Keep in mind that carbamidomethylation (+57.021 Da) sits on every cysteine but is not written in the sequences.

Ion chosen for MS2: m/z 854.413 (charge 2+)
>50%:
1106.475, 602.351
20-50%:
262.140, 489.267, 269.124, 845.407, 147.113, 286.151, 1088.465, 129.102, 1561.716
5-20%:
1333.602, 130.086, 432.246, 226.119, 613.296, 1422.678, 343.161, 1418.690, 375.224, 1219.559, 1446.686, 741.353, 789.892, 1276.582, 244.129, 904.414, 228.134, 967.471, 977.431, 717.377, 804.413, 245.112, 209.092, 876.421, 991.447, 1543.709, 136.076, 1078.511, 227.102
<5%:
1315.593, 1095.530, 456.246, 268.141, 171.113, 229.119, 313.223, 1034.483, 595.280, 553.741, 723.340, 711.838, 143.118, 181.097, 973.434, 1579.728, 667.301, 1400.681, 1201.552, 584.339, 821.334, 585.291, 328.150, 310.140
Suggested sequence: ERPTEQYSDIGGLDK
Probability: 0.99
Lower-ranked matches: n/a
Share of listed intensity explained: 92%
Source protein: 26S proteasome regulatory subunit 6A (PSMC3, P17980)
Residues: 179-193
Organism: Homo sapiens
Precursor neutral mass: 1706.811 Da
Matched peaks: b9 (1106.475), y6 (602.351), y2 (262.140), y5 (489.267), b2-NH3 (269.124), p-H2O++ (845.407), y1 (147.113), b2 (286.151), b9-H2O (1088.465), y1-H2O (129.102), b14 (1561.716), b12 (1333.602), y1-NH3 (130.086), y4 (432.246), b5 (613.296), y13 (1422.678), DIGG internal (343.161), a13 (1418.690), y3 (375.224), b10 (1219.559), b13 (1446.686), b6 (741.353), y14++ (789.892), b11 (1276.582), y2-H2O (244.129), b7 (904.414), IGG internal (228.134), y9 (967.471), y7 (717.377), y8 (804.413), y2-NH3 (245.112), a7 (876.421), b8 (991.447), b14-H2O (1543.709), Y immonium (136.076), y10-NH3 (1078.511), b12-H2O (1315.593), y10 (1095.530), b2-H2O (268.141), IG internal (171.113), DI internal (229.119), b5-H2O (595.280), b9++ (553.741), b6-H2O (723.340), y13++ (711.838), IG-CO internal (143.118), b8-H2O (973.434), b12++ (667.301), b10-H2O (1201.552), y6-H2O (584.339), PTE internal (328.150), PTE-H2O internal (310.140)

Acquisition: Derived from Homo sapiens. The method of fragmentation was HCD.